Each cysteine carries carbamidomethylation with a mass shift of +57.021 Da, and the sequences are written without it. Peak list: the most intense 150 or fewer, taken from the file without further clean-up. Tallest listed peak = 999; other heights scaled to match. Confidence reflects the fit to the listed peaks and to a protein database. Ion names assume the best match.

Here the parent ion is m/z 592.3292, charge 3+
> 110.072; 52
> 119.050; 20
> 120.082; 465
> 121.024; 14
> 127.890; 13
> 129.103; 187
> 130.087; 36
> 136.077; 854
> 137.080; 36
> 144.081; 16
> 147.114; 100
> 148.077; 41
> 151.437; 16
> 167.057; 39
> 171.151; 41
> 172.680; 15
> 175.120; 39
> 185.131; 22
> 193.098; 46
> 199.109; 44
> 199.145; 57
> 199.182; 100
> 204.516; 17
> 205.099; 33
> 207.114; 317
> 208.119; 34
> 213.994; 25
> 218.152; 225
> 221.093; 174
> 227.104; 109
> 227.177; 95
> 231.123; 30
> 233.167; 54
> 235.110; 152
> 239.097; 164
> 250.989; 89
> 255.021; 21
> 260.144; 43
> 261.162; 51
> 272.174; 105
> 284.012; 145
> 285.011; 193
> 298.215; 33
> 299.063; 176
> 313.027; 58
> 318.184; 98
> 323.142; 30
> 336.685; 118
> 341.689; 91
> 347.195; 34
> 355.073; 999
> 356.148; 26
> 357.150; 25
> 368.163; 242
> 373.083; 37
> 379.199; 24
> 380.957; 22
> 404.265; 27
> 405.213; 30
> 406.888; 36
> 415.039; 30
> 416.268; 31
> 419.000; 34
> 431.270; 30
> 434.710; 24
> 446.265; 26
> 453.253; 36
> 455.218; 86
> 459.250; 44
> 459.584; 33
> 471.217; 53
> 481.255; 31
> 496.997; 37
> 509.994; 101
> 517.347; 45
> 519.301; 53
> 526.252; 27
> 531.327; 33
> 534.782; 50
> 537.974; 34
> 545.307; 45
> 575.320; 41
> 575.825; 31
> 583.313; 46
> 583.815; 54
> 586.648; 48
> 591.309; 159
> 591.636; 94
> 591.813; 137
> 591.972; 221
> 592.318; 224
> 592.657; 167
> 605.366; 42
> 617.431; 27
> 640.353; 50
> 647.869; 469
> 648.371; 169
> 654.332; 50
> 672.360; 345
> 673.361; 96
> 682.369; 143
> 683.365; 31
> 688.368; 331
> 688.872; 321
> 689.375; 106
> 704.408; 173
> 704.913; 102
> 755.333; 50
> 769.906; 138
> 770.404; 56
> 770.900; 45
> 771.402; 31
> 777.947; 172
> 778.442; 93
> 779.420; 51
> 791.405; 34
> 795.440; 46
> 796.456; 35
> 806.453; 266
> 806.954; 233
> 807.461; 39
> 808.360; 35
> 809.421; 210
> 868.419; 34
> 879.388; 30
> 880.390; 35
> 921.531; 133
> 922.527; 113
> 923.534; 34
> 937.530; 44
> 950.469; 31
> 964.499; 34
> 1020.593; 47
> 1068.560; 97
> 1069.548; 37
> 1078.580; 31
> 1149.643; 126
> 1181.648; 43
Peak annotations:
136.077,Imm-Y
647.869,y11^2+
120.082,Imm-F
672.360,y6
806.453,y14^2+
368.163,b3
806.954,y14^2+ isotope
218.152,y2
809.421,y7
129.103,y1-H2O
221.093,b2
704.408,y12^2+
777.947,y13^2+
648.371,y11^2+ isotope
336.685,y6^2+
227.104,internal PE
704.913,y12^2+ isotope
199.182,internal LL-CO
147.114,y1
318.184,internal GFL
1068.560,y9
673.361,y6 isotope
227.177,internal LL
778.442,y13^2+ isotope
455.218,internal PEVE
233.167,internal FL-CO
110.072,Imm-H
261.162,internal FL
779.420,b13^2+
534.782,y9^2+
586.648,precursor-NH3^3+
193.098,a2
199.109,internal PE-CO
1181.648,y10
260.144,internal MK
807.461,y14^2+ 2nd isotope
137.080,Imm-Y isotope
130.087,y1-NH3
347.195,y3
537.974,y14^3+
791.405,y7-H2O
205.099,internal GF
431.270,internal GFLL
405.213,y7^2+
526.252,internal PEVEA
446.265,y4
Likeliest peptide: YGFLLLMKHPEVEAK
Confidence: confident, 99%
Other possibilities: n/a
Elemental formula: C84H131N19O21S | Mass error: +9.6 ppm | Backbone bonds with an ion: 12 of 14 | Measured neutral mass: 1773.966 Da | Order taken from the database: M7-K8, P10-E11

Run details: The material is from Homo sapiens. The protein sample was treated with trypsin for digestion. Precursors were fragmented using HCD.